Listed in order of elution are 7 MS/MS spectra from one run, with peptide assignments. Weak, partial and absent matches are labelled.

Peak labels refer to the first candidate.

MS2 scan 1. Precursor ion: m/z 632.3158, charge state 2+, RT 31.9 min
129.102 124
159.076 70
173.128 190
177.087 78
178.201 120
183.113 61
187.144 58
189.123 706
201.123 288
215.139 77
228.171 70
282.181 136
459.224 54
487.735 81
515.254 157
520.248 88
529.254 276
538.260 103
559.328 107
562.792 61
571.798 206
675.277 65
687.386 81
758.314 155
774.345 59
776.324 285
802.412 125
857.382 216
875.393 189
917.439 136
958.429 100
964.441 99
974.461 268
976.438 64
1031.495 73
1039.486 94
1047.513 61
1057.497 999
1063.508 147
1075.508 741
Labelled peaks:
189.12  y2
964.44  y10
1063.51  y11
201.12  b2
559.33  b5
687.39  b7
802.41  b8
917.44  b9
459.22  b9^2
974.46  b10
487.74  b10^2
1075.51  b11
538.26  b11^2
183.11  b2-H2O
282.18  b3-H2O
1057.50  b11-H2O
529.25  b11-H2O^2
173.13  a2
1047.51  a11
159.08  internal GT
187.14  internal TL-CO
215.14  internal TL
228.17  internal VK
Peptide call: VTVKMGADDGTLG
Probability correct: 99%

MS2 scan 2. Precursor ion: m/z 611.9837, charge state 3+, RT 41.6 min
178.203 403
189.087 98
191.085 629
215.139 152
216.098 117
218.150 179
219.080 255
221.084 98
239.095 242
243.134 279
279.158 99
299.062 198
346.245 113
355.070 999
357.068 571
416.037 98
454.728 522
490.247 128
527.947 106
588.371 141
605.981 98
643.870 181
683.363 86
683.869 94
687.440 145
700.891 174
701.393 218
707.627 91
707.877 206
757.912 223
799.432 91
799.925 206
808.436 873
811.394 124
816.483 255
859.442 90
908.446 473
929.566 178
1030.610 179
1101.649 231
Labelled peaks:
218.15  y2
346.25  y3
588.37  y5
687.44  y6
816.48  y7
929.57  y8
1030.61  y9
1101.65  y10
643.87  y12^2
700.89  y13^2
757.91  y14^2
808.44  y15^2
219.08  b2
799.43  y15-H2O^2
799.93  y15-NH3^2
191.09  a2
605.98  precursor-H2O^3
215.14  internal TI
216.10  internal TN
243.13  internal IE
701.39  y13^2 M+1
Peptide call: SMTNNGQATIEVELKKA
Probability correct: 50%
Not ruled out: SMTNNGQATLEVELKKA (prob. 50%)

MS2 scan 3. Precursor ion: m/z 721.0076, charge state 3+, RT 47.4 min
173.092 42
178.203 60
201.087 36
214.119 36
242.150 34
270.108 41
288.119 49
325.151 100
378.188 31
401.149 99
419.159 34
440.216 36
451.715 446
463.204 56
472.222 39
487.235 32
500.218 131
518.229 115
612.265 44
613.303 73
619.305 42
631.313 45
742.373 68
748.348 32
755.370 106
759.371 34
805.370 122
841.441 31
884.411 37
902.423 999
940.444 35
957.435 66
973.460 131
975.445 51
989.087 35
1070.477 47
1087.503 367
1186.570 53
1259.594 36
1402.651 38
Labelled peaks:
463.20  y4
619.31  y5
748.35  y6
805.37  y7
902.42  y8
451.72  y8^2
973.46  y9
487.24  y9^2
1087.50  y10
1186.57  y11
1402.65  y13
201.09  b2
288.12  b3
419.16  b4
518.23  b5
631.31  b6
759.37  b7
975.45  b9
1259.59  b12
884.41  y8-H2O
1070.48  y10-NH3
270.11  b3-H2O
401.15  b4-H2O
500.22  b5-H2O
613.30  b6-H2O
957.44  b9-H2O
173.09  a2
214.12  internal VN
242.15  internal IQ
Peptide call: EASMVIQDTVNAPGERISDE
Probability correct: 99%

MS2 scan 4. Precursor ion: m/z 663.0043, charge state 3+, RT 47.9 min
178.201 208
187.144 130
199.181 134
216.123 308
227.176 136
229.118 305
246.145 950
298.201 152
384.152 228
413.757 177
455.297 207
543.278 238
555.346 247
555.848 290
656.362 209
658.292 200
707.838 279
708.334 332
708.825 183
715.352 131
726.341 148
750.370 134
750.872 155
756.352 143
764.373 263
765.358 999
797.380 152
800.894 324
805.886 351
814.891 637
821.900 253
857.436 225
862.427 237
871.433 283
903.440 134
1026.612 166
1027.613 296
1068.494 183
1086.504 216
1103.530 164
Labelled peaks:
246.15  y2
726.34  b9
1086.50  b13
707.84  b16^2
765.36  b17^2
814.89  b18^2
871.43  b19^2
229.12  y2-NH3
800.89  y17-H2O^2
708.33  b9-H2O
1068.49  b13-H2O
756.35  b17-H2O^2
805.89  b18-H2O^2
862.43  b19-H2O^2
187.14  a2
199.18  internal LL-CO
227.18  internal LL
384.15  internal PGGDG
Peptide call: LTGPGGDGASTTAKEADVLLN
Probability correct: 90%

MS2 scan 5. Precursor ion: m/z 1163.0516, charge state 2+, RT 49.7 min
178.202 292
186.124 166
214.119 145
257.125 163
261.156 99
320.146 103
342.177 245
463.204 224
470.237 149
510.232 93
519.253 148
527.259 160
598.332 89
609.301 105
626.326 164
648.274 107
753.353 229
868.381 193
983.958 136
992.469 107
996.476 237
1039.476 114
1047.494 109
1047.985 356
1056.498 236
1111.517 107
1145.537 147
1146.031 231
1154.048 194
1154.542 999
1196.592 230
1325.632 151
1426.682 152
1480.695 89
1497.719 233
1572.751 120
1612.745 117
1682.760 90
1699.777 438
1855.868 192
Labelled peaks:
261.16  y2
519.25  y5
753.35  y7
868.38  y8
996.48  y9
1196.59  y11
1325.63  y12
1426.68  y13
1497.72  y14
1612.75  y15
1699.78  y16
1855.87  y18
992.47  y19^2
1056.50  y20^2
214.12  b2
342.18  b3
470.24  b4
527.26  b5
626.33  b6
1572.75  b15
1480.70  y14-NH3
1682.76  y16-NH3
983.96  y19-NH3^2
1047.49  y20-H2O^2
1047.99  y20-NH3^2
510.23  b5-NH3
609.30  b6-NH3
186.12  a2
598.33  a6
1154.05  precursor-H2O^2
1154.54  precursor-NH3^2
257.13  internal QQ
Peptide call: NVQQGVSDATESIKDSFSGNKN
Probability correct: 99%

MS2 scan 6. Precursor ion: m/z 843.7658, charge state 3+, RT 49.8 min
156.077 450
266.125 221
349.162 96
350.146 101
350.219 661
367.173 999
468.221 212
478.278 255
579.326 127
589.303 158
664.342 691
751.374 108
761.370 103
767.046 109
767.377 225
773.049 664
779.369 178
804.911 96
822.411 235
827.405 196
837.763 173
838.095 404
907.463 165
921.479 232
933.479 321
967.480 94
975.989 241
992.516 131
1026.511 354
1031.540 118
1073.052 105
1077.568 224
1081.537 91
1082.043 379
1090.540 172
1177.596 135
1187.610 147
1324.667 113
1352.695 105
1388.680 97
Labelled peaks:
156.08  y1
367.17  y3
468.22  y4
664.34  y6
779.37  y7
907.46  y8
1077.57  y10
1352.70  y12
804.91  y15^2
975.99  y19^2
1026.51  y20^2
1090.54  y21^2
773.05  y22^3
350.22  b3
478.28  b4
579.33  b5
751.37  b7
822.41  b8
921.48  b9
992.52  b10
1177.60  b12
589.30  b12^2
1324.67  b13
933.48  b18^2
1031.54  b20^2
1187.61  b23^2
349.16  y3-H2O
350.15  y3-NH3
967.48  y19-NH3^2
1081.54  y21-H2O^2
1073.05  b21-H2O^2
837.76  precursor-H2O^3
838.10  precursor-NH3^3
266.13  internal HQ
Peptide call: VLHQTGDAVANAFQGLKDPVTPNH
Probability correct: 99%

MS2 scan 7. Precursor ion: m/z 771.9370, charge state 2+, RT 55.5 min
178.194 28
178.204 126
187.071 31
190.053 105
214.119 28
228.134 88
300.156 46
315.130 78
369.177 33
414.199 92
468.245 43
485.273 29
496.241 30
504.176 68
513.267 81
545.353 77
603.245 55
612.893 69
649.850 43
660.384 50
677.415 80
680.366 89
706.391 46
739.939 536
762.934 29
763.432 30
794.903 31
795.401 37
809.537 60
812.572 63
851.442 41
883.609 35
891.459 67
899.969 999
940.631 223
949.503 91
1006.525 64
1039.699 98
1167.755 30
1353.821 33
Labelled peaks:
812.57  y7
883.61  y8
940.63  y9
1039.70  y10
1167.76  y11
612.89  y12^2
1353.82  y13
677.42  y13^2
190.05  b1
504.18  b4
603.25  b5
649.85  b12^2
706.39  b13^2
739.94  precursor-CH4SO^2
762.93  precursor-H2O^2
228.13  internal VGA
315.13  internal EGQ
414.20  internal EGQV
763.43  precursor-H2O^2 M+1
Peptide call: [Acetyl]-M[Oxidation]EGQVGAGKRILIL
Probability correct: 99%

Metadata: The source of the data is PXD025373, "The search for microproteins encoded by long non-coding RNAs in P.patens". The sample under study is from Physcomitrium patens. Recorded for this sample: material: gametophore; extract: endogenous peptides. Measurement was carried out with no protease digestion. The measurements used Q Exactive HF as the mass spectrometer and HCD for fragmentation.